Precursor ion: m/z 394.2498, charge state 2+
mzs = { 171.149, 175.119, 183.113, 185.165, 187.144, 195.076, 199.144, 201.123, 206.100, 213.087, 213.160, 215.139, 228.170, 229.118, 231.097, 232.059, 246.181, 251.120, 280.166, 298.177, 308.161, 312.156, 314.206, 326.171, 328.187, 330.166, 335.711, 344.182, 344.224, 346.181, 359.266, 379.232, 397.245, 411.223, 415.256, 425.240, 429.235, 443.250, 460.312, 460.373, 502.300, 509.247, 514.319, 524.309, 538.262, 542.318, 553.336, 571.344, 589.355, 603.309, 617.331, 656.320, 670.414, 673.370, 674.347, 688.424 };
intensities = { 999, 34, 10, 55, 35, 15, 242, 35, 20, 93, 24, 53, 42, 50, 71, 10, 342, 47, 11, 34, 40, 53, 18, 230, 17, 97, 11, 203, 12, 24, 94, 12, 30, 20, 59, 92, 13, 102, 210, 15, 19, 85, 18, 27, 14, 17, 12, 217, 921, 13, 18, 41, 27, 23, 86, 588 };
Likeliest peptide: VVETIVK
How sure: near certain
PTMs: none
Mass error: -0.1 ppm
Explained intensity: 86%
Bond coverage: 5 of 6
From protein: Nitrogen regulatory protein P-II (glnB, O66513)
Position in protein: 73-79
Species: Aquifex aeolicus
Ion assignments:
246.181	y2
359.266	y3
460.312	y4
589.355	y5
688.424	y6
199.144	b2
328.187	b3
429.235	b4
542.318	b5
228.170	y2-H2O
571.344	y5-H2O
670.414	y6-H2O
335.711	y6-H2O++
411.223	b4-H2O
524.309	b5-H2O
171.149	a2
185.165	int. IV-CO
187.144	int. TI-CO
201.123	int. VE-CO
213.087	int. ET-H2O
213.160	int. IV
215.139	int. TI
229.118	int. VE
231.097	int. ET
312.156	int. VET-H2O
314.206	int. TIV
326.171	int. ETI-H2O
330.166	int. VET
344.182	int. ETI
443.250	int. VETI

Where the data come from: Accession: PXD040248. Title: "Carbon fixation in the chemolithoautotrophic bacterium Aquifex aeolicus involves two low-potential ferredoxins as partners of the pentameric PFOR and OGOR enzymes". The origin of the sample is Aquifex aeolicus. Experimental condition: strain: VF5; material: cells; medium: SME mineral medium with thiosulfate under H2/CO2; time: late exponential phase; extract: total protein extract (5% SDS), S-Trap digestion. The sample was digested using trypsin. Which instrument and fragmentation? Q Exactive and HCD.